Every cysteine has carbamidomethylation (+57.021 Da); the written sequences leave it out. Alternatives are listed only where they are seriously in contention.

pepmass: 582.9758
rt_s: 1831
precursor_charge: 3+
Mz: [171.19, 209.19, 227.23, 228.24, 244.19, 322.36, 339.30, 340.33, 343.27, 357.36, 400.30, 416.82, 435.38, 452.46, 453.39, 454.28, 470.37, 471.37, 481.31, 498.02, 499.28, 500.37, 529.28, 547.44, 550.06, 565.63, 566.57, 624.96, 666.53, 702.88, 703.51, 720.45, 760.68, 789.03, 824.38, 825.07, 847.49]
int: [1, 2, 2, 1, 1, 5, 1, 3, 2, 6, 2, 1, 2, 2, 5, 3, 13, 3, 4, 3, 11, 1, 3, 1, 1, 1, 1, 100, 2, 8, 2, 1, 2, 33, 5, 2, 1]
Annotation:
- y5, 529.28
- y12^2, 624.96
- y14^2 +GV, 702.88
- y16^2 +GD, 789.03
- y17^2 +A, 824.38
- b4, 343.27
- b5 +G, 400.30
- b6 +V, 499.28
- b6-H2O, 481.31
- b6 M+1, 500.37
First choice: VAGDGVPGVESLHPISGR
Confidence: secure
Mods: none | Molecular formula: C75H123N23O25 | Error: -0.3 ppm | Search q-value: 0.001 | Residues whose order the peaks leave open: G3-D4, P7-H13, P14-R18

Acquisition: Sample conditions: organism: Microcoleus autumnalis (Phormidium autumnale); material: cell envelope. Protease: trypsin. Spectra were acquired by CID fragmentation; the instrument was LTQ Orbitrap Elite. Expect fragment mass errors of up to 0.5 m/z.